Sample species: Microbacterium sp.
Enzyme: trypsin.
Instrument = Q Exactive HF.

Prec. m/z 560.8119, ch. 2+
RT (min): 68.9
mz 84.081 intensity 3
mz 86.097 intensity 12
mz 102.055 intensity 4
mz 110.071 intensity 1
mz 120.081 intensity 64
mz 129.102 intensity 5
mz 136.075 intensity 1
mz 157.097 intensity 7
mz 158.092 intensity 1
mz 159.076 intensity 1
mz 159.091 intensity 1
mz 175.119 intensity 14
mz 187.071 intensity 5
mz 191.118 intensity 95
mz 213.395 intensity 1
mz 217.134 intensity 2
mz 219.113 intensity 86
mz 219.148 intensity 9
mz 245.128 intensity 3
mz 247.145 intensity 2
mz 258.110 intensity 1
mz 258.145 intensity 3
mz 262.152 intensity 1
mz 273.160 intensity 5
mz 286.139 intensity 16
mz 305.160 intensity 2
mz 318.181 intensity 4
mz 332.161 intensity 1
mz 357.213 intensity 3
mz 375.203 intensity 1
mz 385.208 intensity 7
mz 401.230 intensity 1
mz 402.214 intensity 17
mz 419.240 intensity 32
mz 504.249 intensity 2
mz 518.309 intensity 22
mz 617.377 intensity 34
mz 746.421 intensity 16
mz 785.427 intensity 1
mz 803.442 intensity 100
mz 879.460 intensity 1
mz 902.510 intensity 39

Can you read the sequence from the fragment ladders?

The precursor ion (m/z 560.8119, charge 2+) has a neutral mass of 1119.609 Da.

y fragments, read from the C-terminus, starting with one water and one proton (19.018):
y1 175.119: +156.101 = R
y3 419.240: +244.121 = maybe F + P, or L/I + M; order not shown
y4 518.309: +99.069 = V
y5 617.377: +99.068 = V
y6 746.421: +129.044 = E
y7 803.442: +57.021 = G
y8 902.510: +99.068 = V
Step from the last y ion to MH+: 218.11 = maybe A + F; order not shown

The b ions, taken from the N-terminus, build up from a proton (1.007):
b2 219.113: +218.106 = maybe A + F; order not shown
b3 318.181: +99.068 = V
b4 375.203: +57.022 = G
b5 504.249: +129.046 = E

That gives <gap 218.106>VGEVV<gap 244.121>R; these steps do not settle the rest.

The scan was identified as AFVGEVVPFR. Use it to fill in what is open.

Gap 218.106 -> AF (218.106)
Gap 244.121 -> PF (244.121)
Its calculated mass is 1119.608 Da, and the precursor gives 1119.609.

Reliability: 0.99
Peak labels: 102.055 (imm. E), 120.081 (imm. F), 129.102 (internal VG-CO), 157.097 (internal VG), 158.092 (y1-NH3), 159.076 (internal GE-CO), 175.119 (y1), 187.071 (internal GE), 191.118 (a2), 217.134 (internal PF-CO), 219.113 (b2), 219.148 (internal FV-CO), 245.128 (internal PF), 247.145 (internal FV), 286.139 (internal VGE), 305.160 (y2-NH3), 318.181 (b3), 375.203 (b4), 385.208 (internal VGEV), 401.230 (y3-H2O), 402.214 (y3-NH3), 419.240 (y3), 504.249 (b5), 518.309 (y4), 617.377 (y5), 746.421 (y6), 785.427 (y7-H2O), 803.442 (y7), 902.510 (y8)